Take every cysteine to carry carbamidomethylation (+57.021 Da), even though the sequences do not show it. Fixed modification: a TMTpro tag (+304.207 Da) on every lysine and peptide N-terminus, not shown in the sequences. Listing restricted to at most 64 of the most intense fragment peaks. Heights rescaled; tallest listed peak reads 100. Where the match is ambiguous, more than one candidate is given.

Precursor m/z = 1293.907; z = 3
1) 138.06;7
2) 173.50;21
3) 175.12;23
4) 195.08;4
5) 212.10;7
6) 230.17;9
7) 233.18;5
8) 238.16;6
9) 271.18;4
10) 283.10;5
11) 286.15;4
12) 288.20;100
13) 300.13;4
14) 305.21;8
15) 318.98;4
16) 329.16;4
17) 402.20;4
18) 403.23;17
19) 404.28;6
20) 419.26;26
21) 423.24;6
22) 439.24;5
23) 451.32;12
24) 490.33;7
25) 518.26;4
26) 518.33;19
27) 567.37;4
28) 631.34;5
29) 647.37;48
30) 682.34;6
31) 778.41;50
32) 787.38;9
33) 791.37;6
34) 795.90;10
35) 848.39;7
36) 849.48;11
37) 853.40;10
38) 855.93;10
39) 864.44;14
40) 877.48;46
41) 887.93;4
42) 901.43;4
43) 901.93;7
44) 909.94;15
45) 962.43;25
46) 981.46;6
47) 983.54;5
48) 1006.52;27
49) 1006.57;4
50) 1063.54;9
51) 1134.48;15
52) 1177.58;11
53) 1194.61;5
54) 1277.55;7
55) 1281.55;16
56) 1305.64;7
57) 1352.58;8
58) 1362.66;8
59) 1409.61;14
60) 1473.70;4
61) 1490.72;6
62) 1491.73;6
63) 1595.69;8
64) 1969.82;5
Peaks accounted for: 175.12: y1+; 288.20: y2+; 403.23: y3+; 518.26: y4+; 631.34: y5+; 791.37: y6+; 848.39: y7+; 962.43: y8+; 1134.48: y10+; 1281.55: y11+; 1352.58: y12+; 1409.61: y13+; 1595.69: y14+; 1969.82: y17+; 419.26: b1+; 518.33: b2+; 647.37: b3+; 778.41: b4+; 877.48: b5+; 1006.52: b6+; 1063.54: b7+; 1177.58: b8+; 1305.64: b9+; 1362.66: b10+; 1490.72: b11+; 271.18: y2-NH3+; 1473.70: b11-NH3+; 490.33: a2+; 849.48: a5+; 300.13: internal GNQ; 305.21: intact tag; 1491.73: b11+ M+1
Candidate: NVEMVEGNQGQM[Oxidation]CINMEWGAFGDNGCLDDIR
Est. probability: 0.75
Also possible: NVEMVEGNQGQMCINM[Oxidation]EWGAFGDNGCLDDIR (0.15)
The fragments leave the site open.
Source protein: Hexokinase-1 (Hk1, P05708); Position in protein: 692-722; Protein's organism: Rattus norvegicus

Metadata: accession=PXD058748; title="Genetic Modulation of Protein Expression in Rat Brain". The material is from Rattus norvegicus. Conditions of this sample: material: whole brain. Protein cleavage by trypsin. Tandem mass spectra were obtained on Orbitrap Fusion by means of HCD fragmentation.